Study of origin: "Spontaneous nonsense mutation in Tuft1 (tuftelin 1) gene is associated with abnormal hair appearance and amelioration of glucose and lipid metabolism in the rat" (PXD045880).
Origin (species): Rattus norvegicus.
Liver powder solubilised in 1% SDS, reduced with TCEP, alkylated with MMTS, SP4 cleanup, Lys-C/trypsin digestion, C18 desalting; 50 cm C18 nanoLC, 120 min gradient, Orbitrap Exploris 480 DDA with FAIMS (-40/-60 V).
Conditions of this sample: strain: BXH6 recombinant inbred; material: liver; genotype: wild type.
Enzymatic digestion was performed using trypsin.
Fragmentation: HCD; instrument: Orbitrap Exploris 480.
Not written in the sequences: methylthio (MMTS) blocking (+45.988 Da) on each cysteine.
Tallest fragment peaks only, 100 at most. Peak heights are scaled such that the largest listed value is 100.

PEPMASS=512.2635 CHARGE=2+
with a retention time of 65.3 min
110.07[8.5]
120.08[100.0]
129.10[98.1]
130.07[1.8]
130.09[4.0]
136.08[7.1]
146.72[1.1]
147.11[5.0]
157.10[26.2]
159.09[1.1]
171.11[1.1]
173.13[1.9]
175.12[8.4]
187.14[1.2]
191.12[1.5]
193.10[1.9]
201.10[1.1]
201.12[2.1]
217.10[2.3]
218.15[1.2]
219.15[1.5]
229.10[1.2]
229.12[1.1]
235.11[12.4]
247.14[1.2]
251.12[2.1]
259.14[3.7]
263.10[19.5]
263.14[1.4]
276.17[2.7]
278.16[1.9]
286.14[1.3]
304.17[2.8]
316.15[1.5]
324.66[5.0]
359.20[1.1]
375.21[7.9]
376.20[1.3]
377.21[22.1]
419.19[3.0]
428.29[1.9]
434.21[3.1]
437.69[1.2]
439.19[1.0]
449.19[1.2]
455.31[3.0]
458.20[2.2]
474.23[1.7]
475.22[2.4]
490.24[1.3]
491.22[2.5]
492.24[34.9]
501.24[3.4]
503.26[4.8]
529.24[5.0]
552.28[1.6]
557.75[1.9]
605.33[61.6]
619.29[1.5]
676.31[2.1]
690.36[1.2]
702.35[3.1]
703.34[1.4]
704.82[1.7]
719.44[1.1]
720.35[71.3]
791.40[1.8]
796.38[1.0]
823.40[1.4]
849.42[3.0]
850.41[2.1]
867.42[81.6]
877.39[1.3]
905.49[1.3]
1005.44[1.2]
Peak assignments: y1+ (175.12); y2+ (276.17); y3+ (377.21); y4+ (492.24); y5+ (605.33); y6+ (720.35); y7+ (867.42); y7++ (434.21); b2+ (157.10); b3+ (304.17); b4+ (419.19); y3-H2O+ (359.20); y4-H2O+ (474.23); y4-NH3+ (475.22); y6-H2O+ (702.35); a2+ (129.10); parent-H2O++ (503.26); VF-CO internal (219.15); FD-CO internal (235.11); VF internal (247.14); FD internal (263.10); FDLD internal (491.22); imm. F (120.08)
Rank 1: GVFDLDTTR (prob. 99%)
Modified residues: none; Calculated mass: 1022.5033 Da; Share of listed intensity explained: 83%; Bonds covered: 7 of 8; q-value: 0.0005; Observed mass: 1022.512 Da